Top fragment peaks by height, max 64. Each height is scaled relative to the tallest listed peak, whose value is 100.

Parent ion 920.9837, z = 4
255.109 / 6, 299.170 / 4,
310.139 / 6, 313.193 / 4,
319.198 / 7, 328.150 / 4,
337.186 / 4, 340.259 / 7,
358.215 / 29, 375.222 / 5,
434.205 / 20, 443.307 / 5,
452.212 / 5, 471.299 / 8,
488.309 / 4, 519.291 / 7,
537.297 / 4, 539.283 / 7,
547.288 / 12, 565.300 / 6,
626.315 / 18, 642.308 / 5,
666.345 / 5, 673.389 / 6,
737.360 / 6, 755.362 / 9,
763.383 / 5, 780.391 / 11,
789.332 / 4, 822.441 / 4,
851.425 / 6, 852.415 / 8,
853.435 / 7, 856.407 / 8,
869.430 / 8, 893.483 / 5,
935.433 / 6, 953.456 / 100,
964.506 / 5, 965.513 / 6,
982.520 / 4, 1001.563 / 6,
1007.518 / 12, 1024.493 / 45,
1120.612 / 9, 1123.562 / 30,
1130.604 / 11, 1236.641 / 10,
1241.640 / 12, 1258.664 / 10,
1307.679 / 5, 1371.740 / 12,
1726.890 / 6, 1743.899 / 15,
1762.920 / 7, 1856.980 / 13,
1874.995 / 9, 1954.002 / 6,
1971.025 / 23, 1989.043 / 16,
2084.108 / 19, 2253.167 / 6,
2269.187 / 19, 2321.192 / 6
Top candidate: QVGPSITDAIGQSVVHTALNLNASAIVAPTESGYTAK
Certainty: 0.90
Modifications: none
Calculated monoisotopic mass: 3679.9057 Da
Cleavages seen: 14 of 36
Protein's organism: Priestia megaterium
Assigned peaks:
ion	m/z
y3	319.198
y5	539.283
y6	626.315
y7	755.362
y8	856.407
y9	953.456
y10	1024.493
y11	1123.562
y12	1236.641
y13	1307.679
b9	869.430
b10	982.520
b19	1874.995
b20	1989.043
b5-NH3	452.212
b6-NH3	565.300
b7-NH3	666.345
b8-H2O	780.391
b9-H2O	851.425
b9-NH3	852.415
b10-H2O	964.506
b18-H2O	1743.899
b19-H2O	1856.980
b20-H2O	1971.025
b21-H2O	2084.108
b23-H2O	2269.187
internal-IGQ	299.170
internal-PTE-H2O	310.139
internal-PTE	328.150
b10-H2O iso1	965.513
Probably co-isolated: MLLLLQENTLNALVEK, charge 2, m/z 921.52; its peaks: b3 358.215, y3 375.222, b4 471.299, y4 488.309, y6 673.389, y9 1001.563, y10 1130.604, y11 1258.664, y12 1371.740

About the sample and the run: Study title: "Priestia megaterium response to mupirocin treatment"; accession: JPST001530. Sampled organism(s): Priestia megaterium NBRC 15308 = ATCC 14581. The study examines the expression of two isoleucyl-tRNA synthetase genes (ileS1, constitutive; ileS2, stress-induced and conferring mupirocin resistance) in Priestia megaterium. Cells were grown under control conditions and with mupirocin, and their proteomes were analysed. The sample: strain: NBRC 15308 (ATCC 14581). Digestion protease: trypsin. The instrument was Q Exactive.